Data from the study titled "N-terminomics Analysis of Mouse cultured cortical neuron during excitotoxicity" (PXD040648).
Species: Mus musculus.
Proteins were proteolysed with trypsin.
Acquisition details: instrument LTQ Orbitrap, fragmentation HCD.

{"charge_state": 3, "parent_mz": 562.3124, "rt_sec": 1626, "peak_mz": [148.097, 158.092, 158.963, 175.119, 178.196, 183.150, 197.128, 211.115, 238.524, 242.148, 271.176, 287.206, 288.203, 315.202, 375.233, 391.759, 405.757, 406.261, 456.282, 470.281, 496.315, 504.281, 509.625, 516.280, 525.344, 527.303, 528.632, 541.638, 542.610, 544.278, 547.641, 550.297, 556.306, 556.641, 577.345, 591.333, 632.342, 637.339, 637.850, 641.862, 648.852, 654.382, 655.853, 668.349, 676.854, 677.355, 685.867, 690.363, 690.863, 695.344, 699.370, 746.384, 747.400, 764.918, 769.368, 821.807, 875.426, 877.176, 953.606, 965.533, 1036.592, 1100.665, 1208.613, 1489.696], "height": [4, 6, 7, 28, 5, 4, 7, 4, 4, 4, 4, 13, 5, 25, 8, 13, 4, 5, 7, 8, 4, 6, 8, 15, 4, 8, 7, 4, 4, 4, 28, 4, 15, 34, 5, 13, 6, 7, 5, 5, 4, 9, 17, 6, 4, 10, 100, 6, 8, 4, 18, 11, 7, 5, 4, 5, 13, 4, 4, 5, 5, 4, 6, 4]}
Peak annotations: [(175.12, "y1 +R"), (288.20, "y2 +L"), (375.23, "y3 +S"), (504.28, "y4 +E"), (632.34, "y5 +Q"), (746.38, "y6 +N"), (875.43, "y7 +E"), (516.28, "y8++ +K[+28.0313]"), (637.34, "y10++ +LE"), (685.87, "y11++ +P"), (509.63, "y12+++ +K[+28.0313]"), (528.63, "y13+++ +G"), (315.20, "b3 +TGK[+28.0313]"), (525.34, "b5 +PL"), (654.38, "b6 +E"), (405.76, "b7++ +K[+28.0313]"), (470.28, "b8++ +E"), (527.30, "b9++ +N"), (591.33, "b10++ +Q"), (655.85, "b11++ +E"), (699.37, "b12++ +S"), (158.09, "y1-NH3"), (271.18, "y2-NH3"), (676.85, "y11-H2O++"), (677.36, "y11-NH3++"), (690.36, "b12-H2O++"), (690.86, "b12-NH3++"), (747.40, "b13-NH3++"), (287.21, "a3"), (556.31, "precursor-H2O+++"), (556.64, "precursor-NH3+++"), (496.32, "K[+28.0313]PLE internal")]
Possible identities: {"TGK[+28.0313]PLEK[+28.0313]ENQESLR": "85%"}
Mods: dimethylation on K3 and dimethylation on K7 | Molecular formula: C72H125N21O25 | Precursor mass error: -0.1 ppm | Intensity explained: 70% | Bonds covered: 13 of 13 | Protein's organism: Mus musculus | Neutral mass: 1683.915 Da | Residues the ladder does not order: none